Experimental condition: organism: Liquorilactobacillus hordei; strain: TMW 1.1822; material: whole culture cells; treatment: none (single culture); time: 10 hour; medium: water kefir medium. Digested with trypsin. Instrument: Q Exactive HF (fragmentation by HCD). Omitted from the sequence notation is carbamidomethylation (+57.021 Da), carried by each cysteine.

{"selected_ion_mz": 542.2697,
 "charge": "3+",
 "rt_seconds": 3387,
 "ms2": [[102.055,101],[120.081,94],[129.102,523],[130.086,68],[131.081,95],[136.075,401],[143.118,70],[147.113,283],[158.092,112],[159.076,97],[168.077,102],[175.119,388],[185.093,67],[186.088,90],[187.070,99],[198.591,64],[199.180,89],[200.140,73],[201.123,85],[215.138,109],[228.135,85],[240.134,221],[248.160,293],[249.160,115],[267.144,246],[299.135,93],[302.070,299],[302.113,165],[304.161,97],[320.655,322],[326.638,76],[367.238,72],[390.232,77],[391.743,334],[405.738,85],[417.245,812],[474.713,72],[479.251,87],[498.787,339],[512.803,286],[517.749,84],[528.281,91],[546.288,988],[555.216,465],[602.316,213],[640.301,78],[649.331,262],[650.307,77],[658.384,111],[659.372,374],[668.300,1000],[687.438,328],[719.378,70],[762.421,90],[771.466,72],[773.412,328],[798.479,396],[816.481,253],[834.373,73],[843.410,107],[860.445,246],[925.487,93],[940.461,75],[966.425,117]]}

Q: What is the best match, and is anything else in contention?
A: SSEHNLPSNLELER, very strong

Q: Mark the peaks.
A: imm E = 102.055, y1-17 = 158.092, y1 = 175.119, int(PS) = 185.093, int(NL-28) = 200.140, int(NL) = 228.135, int(PSN) = 299.135, y2 = 304.161, y3 = 417.245, b9-18^2+ = 474.713, y8^2+ = 479.251, y4-18 = 528.281, y4 = 546.288, b5 = 555.216, a6 = 640.301, y5 = 659.372, b6 = 668.300, y6 = 773.412, b8-18 = 834.373, y7 = 860.445, b9 = 966.425

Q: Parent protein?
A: Transcriptional regulator (BSQ49_11390, A0A3Q8CEN1, Liquorilactobacillus hordei), residues 4 to 17.

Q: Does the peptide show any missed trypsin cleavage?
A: No.

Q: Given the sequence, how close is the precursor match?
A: Error in ppm: +1.2 (calculated m/z 542.2690).

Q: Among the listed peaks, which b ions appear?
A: b5, b6 and b9.